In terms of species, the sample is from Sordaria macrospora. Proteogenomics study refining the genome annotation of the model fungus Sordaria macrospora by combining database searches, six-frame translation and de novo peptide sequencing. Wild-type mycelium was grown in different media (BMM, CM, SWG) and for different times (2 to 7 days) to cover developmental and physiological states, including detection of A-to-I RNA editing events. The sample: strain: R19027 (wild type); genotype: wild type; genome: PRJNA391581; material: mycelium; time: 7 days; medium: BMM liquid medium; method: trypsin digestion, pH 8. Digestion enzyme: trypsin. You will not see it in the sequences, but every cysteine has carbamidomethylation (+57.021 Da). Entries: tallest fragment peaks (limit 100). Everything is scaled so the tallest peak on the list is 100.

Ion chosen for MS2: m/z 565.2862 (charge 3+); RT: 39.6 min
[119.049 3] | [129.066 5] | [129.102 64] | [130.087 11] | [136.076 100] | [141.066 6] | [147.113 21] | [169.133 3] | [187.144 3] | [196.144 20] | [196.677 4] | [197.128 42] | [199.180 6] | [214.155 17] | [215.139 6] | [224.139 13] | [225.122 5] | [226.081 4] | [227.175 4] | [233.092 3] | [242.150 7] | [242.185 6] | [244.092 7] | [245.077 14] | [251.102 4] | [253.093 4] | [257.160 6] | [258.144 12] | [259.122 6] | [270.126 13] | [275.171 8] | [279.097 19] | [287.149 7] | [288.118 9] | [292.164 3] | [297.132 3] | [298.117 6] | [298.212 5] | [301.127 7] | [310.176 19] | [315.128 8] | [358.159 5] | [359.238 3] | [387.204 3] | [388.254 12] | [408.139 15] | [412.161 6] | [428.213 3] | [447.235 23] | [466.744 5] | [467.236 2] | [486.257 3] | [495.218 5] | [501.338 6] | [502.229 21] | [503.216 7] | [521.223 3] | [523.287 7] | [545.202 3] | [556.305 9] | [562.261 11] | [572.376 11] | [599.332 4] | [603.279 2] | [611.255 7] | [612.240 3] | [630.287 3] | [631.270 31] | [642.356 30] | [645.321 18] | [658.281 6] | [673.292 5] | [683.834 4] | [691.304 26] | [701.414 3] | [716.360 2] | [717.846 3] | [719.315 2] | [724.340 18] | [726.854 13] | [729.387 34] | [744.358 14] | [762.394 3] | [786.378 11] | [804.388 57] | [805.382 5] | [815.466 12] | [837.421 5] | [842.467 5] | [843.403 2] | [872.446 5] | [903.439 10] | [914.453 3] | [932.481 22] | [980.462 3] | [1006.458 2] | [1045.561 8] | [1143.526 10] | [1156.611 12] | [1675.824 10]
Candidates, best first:
1. QLYDELKLEDHYK (prob. 99%)
PTMs: none
Monoisotopic mass: 1692.8359 Da
Share of listed intensity explained: 59%
Taxon: Sordaria macrospora
Residues whose order the peaks leave open: Q1-L2, D4-E5
Annotation: 129.102 is y1-H2O, 130.087 is y1-NH3, 136.076 is imm Y, 147.113 is y1, 214.155 is a2, 224.139 is b2-H2O, 225.122 is b2-NH3, 242.150 is b2, 242.185 is int LK, 245.077 is int DE, 251.102 is int YD-CO, 253.093 is int DH, 279.097 is int YD, 292.164 is y2-H2O, 301.127 is int HY, 310.176 is y2, 358.159 is int DEL, 387.204 is b3-H2O, 408.139 is int YDE, 447.235 is y3, 466.744 is y7++, 486.257 is int DELK, 495.218 is int LEDH, 502.229 is b4-H2O, 503.216 is b4-NH3, 521.223 is int LYDE, 523.287 is y8++, 545.202 is int EDHY, 562.261 is y4, 631.270 is b5-H2O, 645.321 is y10++, 673.292 is y5-H2O, 683.834 is b11-H2O++, 691.304 is y5, 717.846 is y11-H2O++, 726.854 is y11++, 744.358 is b6-H2O, 786.378 is y6-H2O, 804.388 is y6, 872.446 is b7-H2O, 932.481 is y7, 1045.561 is y8
Likely also present: ADTLSPADLAR, charge 2, m/z 565.30; its peaks: 288.118 is b3, 359.238 is y3, 642.356 is y6, 729.387 is y7, 842.467 is y8